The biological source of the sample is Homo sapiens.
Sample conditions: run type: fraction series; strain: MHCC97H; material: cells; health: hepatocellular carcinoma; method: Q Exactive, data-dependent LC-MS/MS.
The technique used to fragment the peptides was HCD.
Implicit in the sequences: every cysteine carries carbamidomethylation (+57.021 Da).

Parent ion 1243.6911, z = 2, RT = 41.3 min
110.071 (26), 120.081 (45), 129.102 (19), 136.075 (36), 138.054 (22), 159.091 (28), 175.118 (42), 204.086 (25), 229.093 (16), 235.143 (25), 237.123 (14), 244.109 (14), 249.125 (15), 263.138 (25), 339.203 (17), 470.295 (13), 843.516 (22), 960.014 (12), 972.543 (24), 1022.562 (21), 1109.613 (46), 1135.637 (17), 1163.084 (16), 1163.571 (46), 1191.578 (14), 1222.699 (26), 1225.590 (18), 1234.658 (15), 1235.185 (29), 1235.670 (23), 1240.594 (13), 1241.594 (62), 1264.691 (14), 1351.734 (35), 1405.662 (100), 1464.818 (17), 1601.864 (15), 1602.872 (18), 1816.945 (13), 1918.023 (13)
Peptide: ALLTAVTSQHIEIHEGTVLQAVR
Chance of being right: 99%
Runners-up: none found
PTMs: none | Chemical formula: C109H184N32O34 | Monoisotopic mass: 2485.3653 Da | Precursor error: +1.0 ppm | Explained intensity: 39% | Source protein: Brefeldin A-inhibited guanine nucleotide-exchange protein 1 (ARFGEF1, Q9Y6D6) | Organism: Homo sapiens
Fragment assignments: 110.071 is Imm-H | 175.118 is y1 | 470.295 is b5 | 843.516 is y8 | 972.543 is y9 | 1022.562 is b10 | 1109.613 is y10 | 1135.637 is b11 | 1222.699 is y11 | 1235.185 is precursor-NH3++ | 1264.691 is b12 | 1351.734 is y12 | 1464.818 is y13 | 1601.864 is y14 | 1602.872 is y14 M+1 | 1816.945 is y16 | 1918.023 is y17